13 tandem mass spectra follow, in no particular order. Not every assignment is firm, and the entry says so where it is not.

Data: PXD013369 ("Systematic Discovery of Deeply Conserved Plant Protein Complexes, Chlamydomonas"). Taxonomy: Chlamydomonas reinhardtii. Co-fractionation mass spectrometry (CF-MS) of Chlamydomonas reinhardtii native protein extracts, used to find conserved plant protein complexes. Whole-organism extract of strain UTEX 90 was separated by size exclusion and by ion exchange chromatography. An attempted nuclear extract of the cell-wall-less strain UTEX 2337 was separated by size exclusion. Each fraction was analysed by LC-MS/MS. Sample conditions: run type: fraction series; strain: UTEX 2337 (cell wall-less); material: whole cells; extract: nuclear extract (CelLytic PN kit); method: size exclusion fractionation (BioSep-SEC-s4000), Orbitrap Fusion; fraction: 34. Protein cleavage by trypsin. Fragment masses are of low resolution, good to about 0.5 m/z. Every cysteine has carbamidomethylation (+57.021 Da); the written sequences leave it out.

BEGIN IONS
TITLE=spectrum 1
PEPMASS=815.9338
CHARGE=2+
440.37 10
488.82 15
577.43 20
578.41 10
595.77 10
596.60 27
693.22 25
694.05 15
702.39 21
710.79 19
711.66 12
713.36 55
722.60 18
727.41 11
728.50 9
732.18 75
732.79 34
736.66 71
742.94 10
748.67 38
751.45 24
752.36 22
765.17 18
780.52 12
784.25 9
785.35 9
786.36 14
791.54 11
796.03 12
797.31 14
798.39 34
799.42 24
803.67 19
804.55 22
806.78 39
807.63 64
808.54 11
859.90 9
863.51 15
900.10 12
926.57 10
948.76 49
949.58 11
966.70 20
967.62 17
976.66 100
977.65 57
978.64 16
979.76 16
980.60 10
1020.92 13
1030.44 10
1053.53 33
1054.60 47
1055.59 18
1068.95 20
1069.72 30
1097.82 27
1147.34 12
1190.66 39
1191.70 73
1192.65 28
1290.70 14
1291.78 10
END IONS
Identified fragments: 1053.53 is y9 | 1190.66 is y10 | 595.77 is y10(2+) | 751.45 is y13(2+) | 440.37 is b4 | 577.43 is b5 | 786.36 is y7-NH3 | 806.78 is prec-H2O(2+)
Proposed peptides:
  KVLVHSYNGIQSER selected as M+1 (0.75)

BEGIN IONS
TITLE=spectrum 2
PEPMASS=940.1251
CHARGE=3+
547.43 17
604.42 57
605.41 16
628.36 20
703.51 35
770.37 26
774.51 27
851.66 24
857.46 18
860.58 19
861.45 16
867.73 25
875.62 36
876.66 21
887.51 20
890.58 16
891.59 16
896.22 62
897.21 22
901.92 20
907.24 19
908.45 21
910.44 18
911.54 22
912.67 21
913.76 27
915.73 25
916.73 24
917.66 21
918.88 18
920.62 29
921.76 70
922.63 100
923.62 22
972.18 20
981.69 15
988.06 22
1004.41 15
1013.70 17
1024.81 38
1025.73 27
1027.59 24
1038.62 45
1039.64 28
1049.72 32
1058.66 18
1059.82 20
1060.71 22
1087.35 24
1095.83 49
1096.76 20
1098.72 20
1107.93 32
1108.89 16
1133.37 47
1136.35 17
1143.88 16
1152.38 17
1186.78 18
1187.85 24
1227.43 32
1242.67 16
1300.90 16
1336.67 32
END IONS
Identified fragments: 547.43 is y4 | 604.42 is y5 | 703.51 is y6 | 774.51 is y7 | 875.62 is y8 | 1038.62 is y9 | 1242.67 is y11 | 860.58 is y15(2+) | 896.22 is y16(2+) | 1024.81 is y19(2+) | 1095.83 is y21(2+) | 1152.38 is y22(2+) | 1187.85 is y23(2+) | 628.36 is b7 | 770.37 is b9 | 857.46 is b10 | 1027.59 is b12 | 890.58 is b19(2+) | 1107.93 is b23(2+) | 1136.35 is b24(2+) | 1186.78 is b25(2+) | 1013.70 is b21-H2O(2+) | 972.18 is b20(2+) or y18-H2O(2+) | 1098.72 is b13 or b23-H2O(2+) | 605.41 is y5 13C | 876.66 is y8 13C | 1039.64 is y9 13C
Proposed peptides:
  SDAVAAIAASVAANDM(ox)TGFYTAVGTWLK selected as M+1 (0.80)
  SDAVAAIAASVAAN(deam)DM(ox)TGFYTAVGTWLK (0.20)
The extra dalton could be deamidation or an isotope peak.

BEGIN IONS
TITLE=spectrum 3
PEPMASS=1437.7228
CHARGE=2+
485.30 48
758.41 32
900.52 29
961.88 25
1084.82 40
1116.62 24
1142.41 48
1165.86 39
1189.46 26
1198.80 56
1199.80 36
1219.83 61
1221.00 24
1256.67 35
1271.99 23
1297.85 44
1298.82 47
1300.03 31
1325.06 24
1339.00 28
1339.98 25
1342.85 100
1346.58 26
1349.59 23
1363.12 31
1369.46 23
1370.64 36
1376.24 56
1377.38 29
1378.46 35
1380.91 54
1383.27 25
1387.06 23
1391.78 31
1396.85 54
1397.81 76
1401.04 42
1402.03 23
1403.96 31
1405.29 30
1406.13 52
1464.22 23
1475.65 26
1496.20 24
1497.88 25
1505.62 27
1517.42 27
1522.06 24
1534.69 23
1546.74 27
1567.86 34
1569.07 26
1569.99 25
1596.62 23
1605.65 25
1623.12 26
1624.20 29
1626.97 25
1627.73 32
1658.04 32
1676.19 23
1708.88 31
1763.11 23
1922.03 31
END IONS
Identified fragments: 485.30 is y5 | 758.41 is y8 | 900.52 is y10 | 1084.82 is y12 | 1198.80 is y13 | 1297.85 is y14 | 1396.85 is y15 | 1626.97 is y17 | 1199.80 is y13 13C
Proposed peptides:
  FTIPASAISDENMVVVNLAAASADPAAAR selected as M+2 (0.70)
  FTIPASAISDEN(deam)MVVVNLAAASADPAAAR selected as M+1 (0.15)
The extra dalton could be deamidation or an isotope peak.

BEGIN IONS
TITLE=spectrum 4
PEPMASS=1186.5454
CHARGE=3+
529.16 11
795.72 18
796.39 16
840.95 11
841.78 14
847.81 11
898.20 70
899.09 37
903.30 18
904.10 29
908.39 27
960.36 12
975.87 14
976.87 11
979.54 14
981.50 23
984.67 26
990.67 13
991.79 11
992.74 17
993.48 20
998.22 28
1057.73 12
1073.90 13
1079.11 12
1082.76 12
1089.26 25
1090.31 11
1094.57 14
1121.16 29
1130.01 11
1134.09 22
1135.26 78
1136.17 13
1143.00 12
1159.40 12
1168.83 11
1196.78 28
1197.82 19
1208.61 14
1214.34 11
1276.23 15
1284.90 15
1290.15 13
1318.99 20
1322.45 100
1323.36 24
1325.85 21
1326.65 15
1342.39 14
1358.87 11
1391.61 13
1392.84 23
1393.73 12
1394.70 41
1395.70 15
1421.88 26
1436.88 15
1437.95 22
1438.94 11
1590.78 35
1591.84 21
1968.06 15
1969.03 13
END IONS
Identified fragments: 979.54 is y9 | 1094.57 is y10 | 1208.61 is y11 | 1394.70 is y12 | 1590.78 is y14 | 903.30 is y17(2+) | 960.36 is y18(2+) | 1284.90 is y23(2+) | 990.67 is b9 | 1436.88 is b12 | 1968.06 is b18 | 984.67 is b18(2+) | 1082.76 is b20(2+) | 1290.15 is b23(2+) | 1395.70 is y12 13C | 1591.84 is y14 13C | 1969.03 is b18 13C
Proposed peptides:
  IRPSSAYNTPYWTTNSGAPVWNN(deam)NNSMTVGTR (0.80)

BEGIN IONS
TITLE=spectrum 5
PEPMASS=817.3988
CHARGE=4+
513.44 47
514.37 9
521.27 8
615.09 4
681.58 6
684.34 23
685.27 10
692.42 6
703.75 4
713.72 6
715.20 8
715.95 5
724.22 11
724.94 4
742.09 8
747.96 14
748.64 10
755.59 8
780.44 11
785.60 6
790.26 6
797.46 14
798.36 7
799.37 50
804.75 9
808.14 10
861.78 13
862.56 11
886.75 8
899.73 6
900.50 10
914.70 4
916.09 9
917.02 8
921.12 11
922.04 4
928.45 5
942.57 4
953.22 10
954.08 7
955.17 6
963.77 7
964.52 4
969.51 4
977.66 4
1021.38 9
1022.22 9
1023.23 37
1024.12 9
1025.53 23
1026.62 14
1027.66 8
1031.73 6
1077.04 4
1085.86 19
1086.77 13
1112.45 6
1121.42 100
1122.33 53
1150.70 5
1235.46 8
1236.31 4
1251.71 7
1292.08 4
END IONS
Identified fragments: 521.27 is y4 | 684.34 is y5 | 797.46 is y6 | 928.45 is y7 | 1025.53 is y8 | 513.44 is y8(2+) | 799.37 is y13(2+) | 921.12 is y16(2+) | 977.66 is y17(2+) | 899.73 is b18(2+) | 1021.38 is b20(2+) | 1085.86 is b21(2+) | 724.22 is b21(3+) | 1121.42 is b22(2+) | 747.96 is b22(3+) | 1235.46 is b24(2+) | 861.78 is b25(3+) | 916.09 is b26(3+) | 780.44 is y6-NH3 or b23(3+) | 685.27 is y5 13C | 798.36 is y6 13C | 1026.62 is y8 13C
Proposed peptides:
  KVLNSVAMDGVVVIGEGEKDEAPMLYCGER selected as M+1 (0.90)
  KVLN(deam)SVAMDGVVVIGEGEKDEAPMLYCGER (0.10)
The extra dalton could be deamidation or an isotope peak.

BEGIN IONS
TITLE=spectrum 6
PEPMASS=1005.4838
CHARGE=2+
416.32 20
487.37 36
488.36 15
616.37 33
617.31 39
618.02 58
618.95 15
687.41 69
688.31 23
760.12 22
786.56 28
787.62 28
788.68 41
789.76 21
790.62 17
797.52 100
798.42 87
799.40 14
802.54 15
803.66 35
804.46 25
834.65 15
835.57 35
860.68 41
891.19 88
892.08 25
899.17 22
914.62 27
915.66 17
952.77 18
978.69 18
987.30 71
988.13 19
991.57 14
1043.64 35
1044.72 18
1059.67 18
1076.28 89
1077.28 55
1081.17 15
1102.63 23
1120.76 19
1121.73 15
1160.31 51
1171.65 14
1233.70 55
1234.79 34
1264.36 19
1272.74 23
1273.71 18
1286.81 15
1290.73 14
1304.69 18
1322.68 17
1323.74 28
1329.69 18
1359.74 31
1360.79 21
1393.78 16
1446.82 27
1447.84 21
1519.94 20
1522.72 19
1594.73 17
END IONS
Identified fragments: 416.32 is y3 | 487.37 is y4 | 616.37 is y5 | 687.41 is y6 | 786.56 is y7 | 914.62 is y8 | 1043.64 is y9 | 1171.65 is y10 | 1272.74 is y11 | 1359.74 is y12 | 1446.82 is y13 | 1322.68 is b13 | 1393.78 is b14 | 1522.72 is b15 | 1304.69 is b13-H2O | 488.36 is y4 13C | 688.31 is y6 13C | 915.66 is y8 13C | 1044.72 is y9 13C | 1273.71 is y11 13C | 1360.79 is y12 13C | 1447.84 is y13 13C
Proposed peptides:
  ATTSTTSSTQEQVAEALQR selected as M+1 (0.99)

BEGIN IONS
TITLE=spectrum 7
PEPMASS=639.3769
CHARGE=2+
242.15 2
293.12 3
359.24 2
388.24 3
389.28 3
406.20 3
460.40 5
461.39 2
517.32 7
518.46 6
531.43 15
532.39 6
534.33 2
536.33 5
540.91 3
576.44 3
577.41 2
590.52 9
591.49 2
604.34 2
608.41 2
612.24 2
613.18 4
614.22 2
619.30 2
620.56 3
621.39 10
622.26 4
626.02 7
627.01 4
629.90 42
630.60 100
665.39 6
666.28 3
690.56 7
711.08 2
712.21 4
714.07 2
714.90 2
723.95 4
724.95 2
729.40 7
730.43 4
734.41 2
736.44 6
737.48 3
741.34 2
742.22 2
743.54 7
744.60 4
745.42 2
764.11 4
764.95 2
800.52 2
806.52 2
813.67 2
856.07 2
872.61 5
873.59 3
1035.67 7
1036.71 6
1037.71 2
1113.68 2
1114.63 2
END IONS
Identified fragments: 359.24 is y3 | 460.40 is y4 | 531.43 is y5 | 743.54 is y7 | 872.61 is y8 | 1035.67 is y9 | 534.33 is b4 | 388.24 is b3-NH3 | 517.32 is b4-NH3 | 729.40 is b6-NH3 | 800.52 is b7-NH3 | 1113.68 is b10-NH3 | 629.90 is prec-H2O(2+) | 461.39 is y4 13C | 532.39 is y5 13C | 730.43 is b6-NH3 13C | 744.60 is y7 13C | 873.59 is y8 13C | 1036.71 is y9 13C
Proposed peptides:
  QLYELVATLVK selected as M+1 (0.99)

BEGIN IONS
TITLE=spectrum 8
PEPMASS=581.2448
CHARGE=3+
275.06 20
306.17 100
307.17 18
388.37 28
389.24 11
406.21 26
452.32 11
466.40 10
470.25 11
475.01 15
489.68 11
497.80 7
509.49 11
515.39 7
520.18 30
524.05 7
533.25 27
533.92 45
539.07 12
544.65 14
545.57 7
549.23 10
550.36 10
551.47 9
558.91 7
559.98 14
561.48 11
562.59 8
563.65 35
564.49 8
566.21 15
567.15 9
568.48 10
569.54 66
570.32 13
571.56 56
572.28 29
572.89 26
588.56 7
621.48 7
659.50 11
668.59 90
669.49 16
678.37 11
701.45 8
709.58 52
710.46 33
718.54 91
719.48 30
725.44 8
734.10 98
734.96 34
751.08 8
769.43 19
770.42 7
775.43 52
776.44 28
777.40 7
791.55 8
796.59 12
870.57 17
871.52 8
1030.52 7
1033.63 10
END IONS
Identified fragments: 306.17 is y2 | 520.18 is y4 | 621.48 is y5 | 678.37 is y6 | 775.43 is y7 | 388.37 is y7(2+) | 452.32 is y8(2+) | 509.49 is y9(2+) | 559.98 is y10(2+) | 588.56 is y11(2+) | 668.59 is y12(2+) | 734.10 is y13(2+) | 275.06 is b2 | 406.21 is b3 | 566.21 is b4 | 718.54 is b13(2+) | 659.50 is y12-H2O(2+) | 776.44 is y7 13C
Proposed peptides:
  CNMCGTNKPGTVDMR selected as M+1 (0.98)

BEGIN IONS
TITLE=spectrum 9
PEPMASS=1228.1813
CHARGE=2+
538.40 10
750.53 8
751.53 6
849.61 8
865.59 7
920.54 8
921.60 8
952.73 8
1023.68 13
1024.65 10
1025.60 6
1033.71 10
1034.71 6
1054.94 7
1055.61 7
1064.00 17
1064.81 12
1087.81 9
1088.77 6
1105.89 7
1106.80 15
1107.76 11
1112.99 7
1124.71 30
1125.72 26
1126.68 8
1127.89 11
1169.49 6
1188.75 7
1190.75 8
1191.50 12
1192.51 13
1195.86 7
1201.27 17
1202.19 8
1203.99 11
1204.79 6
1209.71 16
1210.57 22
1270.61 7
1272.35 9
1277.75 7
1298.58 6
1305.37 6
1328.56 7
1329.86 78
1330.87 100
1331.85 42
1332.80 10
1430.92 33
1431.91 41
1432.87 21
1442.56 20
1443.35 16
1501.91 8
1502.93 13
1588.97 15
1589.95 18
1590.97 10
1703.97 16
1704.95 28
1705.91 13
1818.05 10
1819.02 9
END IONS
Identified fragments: 849.61 is y8 | 920.54 is y9 | 1033.71 is y10 | 1329.86 is y13 | 1430.92 is y14 | 1501.91 is y15 | 1588.97 is y16 | 1703.97 is y17 | 1064.00 is y21(2+) | 750.53 is b7 | 865.59 is b8 | 952.73 is b9 | 1023.68 is b10 | 1124.71 is b11 | 1106.80 is b11-H2O | 1024.65 is b10 13C | 1034.71 is y10 13C | 1107.76 is b11-H2O 13C | 1125.72 is b11 13C | 1589.95 is y16 13C
Proposed peptides:
  LVDPVLLDSATPQALANALYALGK selected as M+2 (0.85)

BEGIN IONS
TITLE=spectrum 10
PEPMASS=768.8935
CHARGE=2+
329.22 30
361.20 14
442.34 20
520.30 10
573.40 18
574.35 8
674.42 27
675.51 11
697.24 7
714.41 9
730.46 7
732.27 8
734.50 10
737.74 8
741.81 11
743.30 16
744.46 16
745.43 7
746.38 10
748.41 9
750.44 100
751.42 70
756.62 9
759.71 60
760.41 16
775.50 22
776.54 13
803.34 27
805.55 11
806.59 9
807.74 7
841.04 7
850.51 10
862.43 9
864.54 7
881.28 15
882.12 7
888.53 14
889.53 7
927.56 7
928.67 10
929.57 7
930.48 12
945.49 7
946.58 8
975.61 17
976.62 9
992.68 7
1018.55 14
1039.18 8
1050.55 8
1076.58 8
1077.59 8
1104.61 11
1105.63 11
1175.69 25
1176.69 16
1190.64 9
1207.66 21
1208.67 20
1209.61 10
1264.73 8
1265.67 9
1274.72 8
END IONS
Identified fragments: 329.22 is y3 | 442.34 is y4 | 573.40 is y5 | 674.42 is y6 | 775.50 is y7 | 888.53 is y8 | 975.61 is y9 | 1104.61 is y10 | 1175.69 is y11 | 1274.72 is y12 | 361.20 is b3 | 862.43 is b8 | 1207.66 is b11 | 1264.73 is b12 | 744.46 is b7-NH3 | 945.49 is b9-H2O | 946.58 is b9-NH3 | 1076.58 is b10-H2O | 1190.64 is b11-NH3 | 759.71 is prec-H2O(2+) | 574.35 is y5 13C | 675.51 is y6 13C | 745.43 is b7-NH3 13C | 776.54 is y7 13C | 889.53 is y8 13C | 976.62 is y9 13C | 1176.69 is y11 13C | 1208.67 is b11 13C
Proposed peptides:
  NFVAESLTTMLGPR selected as M+1 (0.99)

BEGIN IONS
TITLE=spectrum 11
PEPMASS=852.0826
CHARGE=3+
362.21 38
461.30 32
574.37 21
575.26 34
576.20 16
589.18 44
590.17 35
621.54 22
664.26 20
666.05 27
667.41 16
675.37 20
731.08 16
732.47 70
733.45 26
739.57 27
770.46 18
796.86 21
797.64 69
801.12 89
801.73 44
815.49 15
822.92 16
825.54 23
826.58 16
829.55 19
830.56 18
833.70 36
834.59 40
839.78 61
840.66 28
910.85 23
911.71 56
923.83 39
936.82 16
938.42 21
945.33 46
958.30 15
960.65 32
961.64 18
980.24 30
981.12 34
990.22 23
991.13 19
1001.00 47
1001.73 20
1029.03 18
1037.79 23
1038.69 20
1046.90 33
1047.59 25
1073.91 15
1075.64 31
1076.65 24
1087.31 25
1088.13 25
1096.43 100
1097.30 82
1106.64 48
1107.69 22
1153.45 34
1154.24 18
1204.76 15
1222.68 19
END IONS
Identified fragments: 362.21 is y3 | 461.30 is y4 | 574.37 is y5 | 675.37 is y6 | 732.47 is y7 | 960.65 is y9 | 1075.64 is y10 | 1222.68 is y11 | 945.33 is y18(2+) | 664.26 is b6 | 666.05 is b13(2+) | 796.86 is b15(2+) | 910.85 is b17(2+) | 990.22 is b19(2+) | 1046.90 is b20(2+) | 1096.43 is b21(2+) | 1153.45 is b22(2+) | 621.54 is b12-H2O(2+) | 981.12 is b19-H2O(2+) | 1087.31 is b21-H2O(2+) | 739.57 is y14(2+) or b14(2+) | 733.45 is y7 13C | 961.64 is y9 13C | 1076.65 is y10 13C
Proposed peptides:
  EYGDAQPADKIAAFDLDGTLVNTK selected as M+2 (0.85)
  EYGDAQ(deam)PADKIAAFDLDGTLVNTK selected as M+1 (0.05)
The extra dalton could be deamidation or an isotope peak.

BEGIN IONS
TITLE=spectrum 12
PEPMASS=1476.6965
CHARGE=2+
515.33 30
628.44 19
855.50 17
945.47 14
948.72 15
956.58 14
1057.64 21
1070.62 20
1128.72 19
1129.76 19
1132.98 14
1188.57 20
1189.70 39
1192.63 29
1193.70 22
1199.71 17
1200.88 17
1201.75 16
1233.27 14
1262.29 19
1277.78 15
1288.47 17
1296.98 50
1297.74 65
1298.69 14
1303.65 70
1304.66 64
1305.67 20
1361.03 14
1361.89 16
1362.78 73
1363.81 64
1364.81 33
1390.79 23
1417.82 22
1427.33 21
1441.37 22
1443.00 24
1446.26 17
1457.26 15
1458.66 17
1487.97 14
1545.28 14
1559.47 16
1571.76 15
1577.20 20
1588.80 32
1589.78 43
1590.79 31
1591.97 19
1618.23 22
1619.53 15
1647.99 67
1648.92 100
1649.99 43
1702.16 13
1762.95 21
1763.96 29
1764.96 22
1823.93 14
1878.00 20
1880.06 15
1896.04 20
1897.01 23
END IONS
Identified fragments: 515.33 is y5 | 628.44 is y6 | 855.50 is y8 | 956.58 is y9 | 1057.64 is y10 | 1128.72 is y11 | 1199.71 is y12 | 1362.78 is y13 | 1647.99 is y16 | 1762.95 is y17 | 1878.00 is y18 | 1296.98 is y25(2+) | 1188.57 is b12 | 1303.65 is b13 | 1588.80 is b16 | 1571.76 is b16-NH3 | 1304.66 is b13 13C | 1363.81 is y13 13C | 1763.96 is y17 13C
Proposed peptides:
  VGSDGSAELKEDDGIDYAATTVQLPGGER selected as M+2 (0.90)

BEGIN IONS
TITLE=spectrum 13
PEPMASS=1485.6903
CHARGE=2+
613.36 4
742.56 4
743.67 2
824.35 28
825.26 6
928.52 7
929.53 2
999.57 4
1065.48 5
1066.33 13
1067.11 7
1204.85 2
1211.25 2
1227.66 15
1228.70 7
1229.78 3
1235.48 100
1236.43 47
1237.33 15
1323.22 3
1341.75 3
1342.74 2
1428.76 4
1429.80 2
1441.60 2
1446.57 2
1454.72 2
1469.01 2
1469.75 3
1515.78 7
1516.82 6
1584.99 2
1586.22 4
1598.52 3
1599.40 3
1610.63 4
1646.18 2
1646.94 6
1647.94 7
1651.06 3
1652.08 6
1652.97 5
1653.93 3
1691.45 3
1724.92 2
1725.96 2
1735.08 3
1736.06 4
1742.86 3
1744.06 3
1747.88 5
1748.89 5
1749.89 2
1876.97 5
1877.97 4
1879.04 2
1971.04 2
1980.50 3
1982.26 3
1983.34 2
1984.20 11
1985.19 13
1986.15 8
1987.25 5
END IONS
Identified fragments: 613.36 is y6 | 742.56 is y7 | 928.52 is y8 | 999.57 is y9 | 1227.66 is y11 | 1341.75 is y12 | 1428.76 is y13 | 1515.78 is y14 | 1646.94 is y15 | 824.35 is y15(2+) | 1747.88 is y16 | 1876.97 is y17 | 1454.72 is b15 | 1742.86 is b18 | 1971.04 is b20 | 1724.92 is b18-H2O | 929.53 is y8 13C | 1228.70 is y11 13C | 1342.74 is y12 13C | 1429.80 is y13 13C | 1516.82 is y14 13C | 1647.94 is y15 13C | 1748.89 is y16 13C | 1877.97 is y17 13C
Proposed peptides:
  AGFYTVGLAGGVETMSSNPMAWEGGINPR selected as M+1 (0.90)